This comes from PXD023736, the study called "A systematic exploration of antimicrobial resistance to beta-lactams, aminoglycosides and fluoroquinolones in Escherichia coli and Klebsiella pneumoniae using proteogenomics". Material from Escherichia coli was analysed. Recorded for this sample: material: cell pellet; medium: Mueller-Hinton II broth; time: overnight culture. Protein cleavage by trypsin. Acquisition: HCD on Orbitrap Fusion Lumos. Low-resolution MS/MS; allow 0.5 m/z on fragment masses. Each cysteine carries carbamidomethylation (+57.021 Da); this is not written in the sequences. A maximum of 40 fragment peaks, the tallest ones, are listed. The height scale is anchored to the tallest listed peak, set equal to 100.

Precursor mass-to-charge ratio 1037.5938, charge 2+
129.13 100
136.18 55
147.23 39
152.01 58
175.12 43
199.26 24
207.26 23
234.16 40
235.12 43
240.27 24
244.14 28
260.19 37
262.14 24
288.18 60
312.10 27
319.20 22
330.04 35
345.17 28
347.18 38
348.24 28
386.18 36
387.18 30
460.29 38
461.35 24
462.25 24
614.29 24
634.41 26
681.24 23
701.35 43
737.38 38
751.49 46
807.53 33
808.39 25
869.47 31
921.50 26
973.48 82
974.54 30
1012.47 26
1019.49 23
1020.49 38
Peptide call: LEKW(+3.99)QTHLINPHIILSK 25%
Ions assigned: 129.13 y1-H2O; 147.23 y1; 234.16 y2; 347.18 y3; 460.29 y4; 751.49 b12^2+; 807.53 y7; 921.50 y8